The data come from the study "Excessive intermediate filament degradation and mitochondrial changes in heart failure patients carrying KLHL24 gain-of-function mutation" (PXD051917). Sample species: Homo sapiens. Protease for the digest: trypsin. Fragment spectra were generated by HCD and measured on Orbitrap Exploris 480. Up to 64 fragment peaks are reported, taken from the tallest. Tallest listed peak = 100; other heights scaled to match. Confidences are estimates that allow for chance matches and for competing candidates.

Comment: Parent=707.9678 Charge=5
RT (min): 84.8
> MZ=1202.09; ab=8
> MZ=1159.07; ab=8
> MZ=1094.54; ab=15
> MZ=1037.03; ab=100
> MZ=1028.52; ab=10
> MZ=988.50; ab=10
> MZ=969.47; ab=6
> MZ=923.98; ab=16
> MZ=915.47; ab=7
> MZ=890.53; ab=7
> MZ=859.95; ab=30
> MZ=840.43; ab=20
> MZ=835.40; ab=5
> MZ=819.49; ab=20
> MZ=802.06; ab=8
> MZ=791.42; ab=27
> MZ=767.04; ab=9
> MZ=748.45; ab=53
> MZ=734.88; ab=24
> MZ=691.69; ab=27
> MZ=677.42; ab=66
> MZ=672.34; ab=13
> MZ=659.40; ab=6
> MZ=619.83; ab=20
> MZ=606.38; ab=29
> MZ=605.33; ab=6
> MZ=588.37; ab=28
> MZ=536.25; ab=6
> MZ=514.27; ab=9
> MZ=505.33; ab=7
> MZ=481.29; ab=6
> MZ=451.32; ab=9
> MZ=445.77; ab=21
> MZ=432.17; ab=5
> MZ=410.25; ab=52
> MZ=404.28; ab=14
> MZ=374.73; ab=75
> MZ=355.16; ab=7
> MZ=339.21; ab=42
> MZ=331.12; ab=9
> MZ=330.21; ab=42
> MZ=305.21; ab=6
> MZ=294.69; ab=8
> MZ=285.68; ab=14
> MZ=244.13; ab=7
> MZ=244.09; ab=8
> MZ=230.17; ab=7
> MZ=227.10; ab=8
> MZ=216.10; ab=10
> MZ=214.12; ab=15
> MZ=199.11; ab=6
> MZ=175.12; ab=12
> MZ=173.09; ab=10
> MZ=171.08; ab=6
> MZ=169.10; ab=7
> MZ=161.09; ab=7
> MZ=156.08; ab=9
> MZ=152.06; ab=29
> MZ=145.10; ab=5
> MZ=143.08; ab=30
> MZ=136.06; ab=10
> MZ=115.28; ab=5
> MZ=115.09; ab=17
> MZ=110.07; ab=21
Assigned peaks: [(175.12, "y1"), (672.34, "y6"), (840.43, "y8"), (969.47, "y9"), (619.83, "y11(2+)"), (734.88, "y13(2+)"), (791.42, "y14(2+)"), (859.95, "y15(2+)"), (923.98, "y16(2+)"), (988.50, "y17(2+)"), (1037.03, "y18(2+)"), (691.69, "y18(3+)"), (1094.54, "y19(2+)"), (1202.09, "y21(2+)"), (835.40, "y22(3+)"), (404.28, "b1"), (505.33, "b2"), (606.38, "b3"), (677.42, "b4"), (748.45, "b5"), (819.49, "b6"), (890.53, "b7"), (915.47, "y16-NH3(2+)"), (1028.52, "y18-NH3(2+)"), (588.37, "b3-H2O"), (659.40, "b4-H2O"), (115.09, "int(AA-CO)"), (143.08, "int(AA)"), (145.10, "int(TA-CO)"), (169.10, "int(PA)"), (173.09, "int(TA)"), (199.11, "int(PE-CO)"), (214.12, "int(AAA)"), (216.10, "int(SQ)"), (227.10, "int(PE)"), (244.09, "int(QD)"), (244.13, "int(TAA)"), (331.12, "int(SQD)"), (355.16, "int(PEQ)"), (432.17, "int(TSQD)"), (110.07, "H immonium"), (305.21, "tag ion")]
Candidate: (+304.21)-VTTAAAAAATSQDPEQHLTELREPAPGTNQR
Match confidence: 0.99
Other candidates: none
Elemental formula: C142[13C]7H244N44[15N]2O53
Calculated monoisotopic mass: 3534.7987 Da
Mass error: +1.1 ppm
From protein: COP9 signalosome complex subunit 7a (COPS7A, Q9UBW8)
Position in protein: 222-252